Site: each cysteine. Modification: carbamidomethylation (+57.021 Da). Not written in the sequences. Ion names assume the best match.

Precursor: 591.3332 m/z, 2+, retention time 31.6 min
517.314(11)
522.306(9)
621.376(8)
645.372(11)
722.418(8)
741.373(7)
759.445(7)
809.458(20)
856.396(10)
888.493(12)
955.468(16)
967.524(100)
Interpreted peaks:
m/z 522.306: y4
m/z 621.376: y5 +V
m/z 722.418: y6 +T
m/z 809.458: y7 +S
m/z 967.524: y9 +GT
m/z 888.493: b9-H2O
Candidate: TLGTSTVVFTR 99%
Calculated mass: 1180.6452 Da
Explained intensity: 72%
Backbone bonds with an ion: 5 of 10
Neutral mass: 1180.652 Da
Stretches of unproven order: T1-L2, G3-T4, V8-R11

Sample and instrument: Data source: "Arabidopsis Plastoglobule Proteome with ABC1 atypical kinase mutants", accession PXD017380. This sample is of Arabidopsis thaliana origin. The peptides result from digestion with trypsin. The instrument used was Q Exactive.